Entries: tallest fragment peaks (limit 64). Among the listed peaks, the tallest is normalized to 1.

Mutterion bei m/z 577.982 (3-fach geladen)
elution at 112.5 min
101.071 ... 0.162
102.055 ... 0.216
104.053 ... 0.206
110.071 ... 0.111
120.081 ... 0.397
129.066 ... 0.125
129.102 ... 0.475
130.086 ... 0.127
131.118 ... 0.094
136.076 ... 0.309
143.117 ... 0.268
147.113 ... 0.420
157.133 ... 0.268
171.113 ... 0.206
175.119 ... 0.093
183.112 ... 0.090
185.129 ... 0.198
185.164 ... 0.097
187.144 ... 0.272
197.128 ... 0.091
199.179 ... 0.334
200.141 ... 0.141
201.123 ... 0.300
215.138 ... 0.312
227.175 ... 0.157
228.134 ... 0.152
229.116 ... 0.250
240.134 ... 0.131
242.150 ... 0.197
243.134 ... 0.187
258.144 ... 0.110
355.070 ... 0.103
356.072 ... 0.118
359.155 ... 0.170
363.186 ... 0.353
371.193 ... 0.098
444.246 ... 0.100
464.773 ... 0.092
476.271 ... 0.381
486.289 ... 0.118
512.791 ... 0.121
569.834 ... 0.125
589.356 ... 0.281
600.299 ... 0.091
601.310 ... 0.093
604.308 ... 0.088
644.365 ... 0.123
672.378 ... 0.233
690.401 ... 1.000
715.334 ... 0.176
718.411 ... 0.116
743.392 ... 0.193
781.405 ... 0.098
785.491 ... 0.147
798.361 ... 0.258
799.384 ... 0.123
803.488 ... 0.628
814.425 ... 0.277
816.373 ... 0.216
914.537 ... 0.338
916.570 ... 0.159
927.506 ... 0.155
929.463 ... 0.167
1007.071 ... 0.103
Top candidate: IGSDVQDTLITILSEK (99%)
Modifications: none
Molecular formula: C75H130N18O28
Calculated monoisotopic mass: 1730.9302 Da
Matched intensity: 44%
Cleavages seen: 10 of 15
Precursor neutral mass: 1730.924 Da
Order not fixed by the main ion series: I1-G2, D4-Q6, D7-T8, S14-E15
Peaks accounted for:
101.071 ... 0.162 = imm. Q
102.055 ... 0.216 = imm. E
104.053 ... 0.206 = ?
110.071 ... 0.111 = ?
120.081 ... 0.397 = ?
129.066 ... 0.125 = ?
129.102 ... 0.475 = y1-H2O
130.086 ... 0.127 = y1-NH3
131.118 ... 0.094 = ?
136.076 ... 0.309 = ?
143.117 ... 0.268 = a2
147.113 ... 0.420 = y1
157.133 ... 0.268 = ?
171.113 ... 0.206 = b2
175.119 ... 0.093 = ?
183.112 ... 0.090 = ?
185.129 ... 0.198 = ?
185.164 ... 0.097 = ?
187.144 ... 0.272 = ?
197.128 ... 0.091 = ?
199.179 ... 0.334 = ?
200.141 ... 0.141 = ?
201.123 ... 0.300 = ?
215.138 ... 0.312 = ?
227.175 ... 0.157 = ?
228.134 ... 0.152 = ?
229.116 ... 0.250 = ?
240.134 ... 0.131 = b3-H2O
242.150 ... 0.197 = ?
243.134 ... 0.187 = ?
258.144 ... 0.110 = b3
355.070 ... 0.103 = ?
356.072 ... 0.118 = ?
359.155 ... 0.170 = internal-GSDV
363.186 ... 0.353 = y3
371.193 ... 0.098 = ?
444.246 ... 0.100 = ?
464.773 ... 0.092 = ?
476.271 ... 0.381 = y4
486.289 ... 0.118 = ?
512.791 ... 0.121 = ?
569.834 ... 0.125 = ?
589.356 ... 0.281 = y5
600.299 ... 0.091 = b6
601.310 ... 0.093 = ?
604.308 ... 0.088 = ?
644.365 ... 0.123 = ?
672.378 ... 0.233 = ?
690.401 ... 1.000 = y6
715.334 ... 0.176 = ?
718.411 ... 0.116 = ?
743.392 ... 0.193 = ?
781.405 ... 0.098 = ?
785.491 ... 0.147 = ?
798.361 ... 0.258 = b8-H2O
799.384 ... 0.123 = ?
803.488 ... 0.628 = y7
814.425 ... 0.277 = ?
816.373 ... 0.216 = b8
914.537 ... 0.338 = ?
916.570 ... 0.159 = y8
927.506 ... 0.155 = ?
929.463 ... 0.167 = b9
1007.071 ... 0.103 = ?

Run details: Digest: trypsin. Fragmentation: HCD; instrument: Orbitrap Exploris 480.